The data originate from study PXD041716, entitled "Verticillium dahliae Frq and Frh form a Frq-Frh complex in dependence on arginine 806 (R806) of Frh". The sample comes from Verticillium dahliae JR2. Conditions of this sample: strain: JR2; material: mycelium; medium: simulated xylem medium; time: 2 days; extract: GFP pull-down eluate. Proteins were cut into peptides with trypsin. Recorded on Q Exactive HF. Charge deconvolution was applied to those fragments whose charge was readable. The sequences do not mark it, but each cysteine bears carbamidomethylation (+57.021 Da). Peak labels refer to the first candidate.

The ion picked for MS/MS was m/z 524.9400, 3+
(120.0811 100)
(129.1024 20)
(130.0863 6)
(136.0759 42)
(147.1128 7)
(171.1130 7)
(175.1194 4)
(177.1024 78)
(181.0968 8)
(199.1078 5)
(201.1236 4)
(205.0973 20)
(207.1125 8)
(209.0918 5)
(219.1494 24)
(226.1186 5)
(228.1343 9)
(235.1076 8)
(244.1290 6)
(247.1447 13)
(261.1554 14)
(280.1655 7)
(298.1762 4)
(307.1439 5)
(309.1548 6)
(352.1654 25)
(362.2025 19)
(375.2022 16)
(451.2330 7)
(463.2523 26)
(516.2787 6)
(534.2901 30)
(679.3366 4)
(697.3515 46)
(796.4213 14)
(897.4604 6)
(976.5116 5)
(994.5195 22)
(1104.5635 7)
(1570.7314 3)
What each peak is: 120.0811 (immonium F) | 129.1024 (y1-H2O) | 130.0863 (y1-NH3) | 136.0759 (immonium Y) | 147.1128 (y1) | 171.1130 (PT-CO internal) | 177.1024 (a2) | 181.0968 (PT-H2O internal) | 199.1078 (PT internal) | 201.1236 (TV internal) | 205.0973 (b2) | 207.1125 (YA-CO internal) | 219.1494 (FV-CO internal) | 226.1186 (QP internal) | 228.1343 (VQ internal) | 235.1076 (YA internal) | 244.1290 (y2-NH3) | 247.1447 (FV internal) | 261.1554 (y2) | 280.1655 (PTV-H2O internal) | 298.1762 (PTV internal) | 352.1654 (b3) | 362.2025 (y3) | 375.2022 (FVQ internal) | 451.2330 (b4) | 463.2523 (y4) | 516.2787 (y5-H2O) | 534.2901 (y5) | 679.3366 (y6-H2O) | 697.3515 (y6) | 796.4213 (y7) | 897.4604 (y8) | 976.5116 (y9-H2O) | 994.5195 (y9) | 1104.5635 (y10-H2O)
Likeliest peptide: GFFVQPTVYATTNK - 99%
Modified residues: none | Molecular formula: C74H109N17O21 | Theoretical neutral mass: 1571.7984 Da | Intensity explained: 96% | Bonds covered: 12 of 13 | Precursor neutral mass: 1571.798 Da | Residues the ladder does not order: G1-F2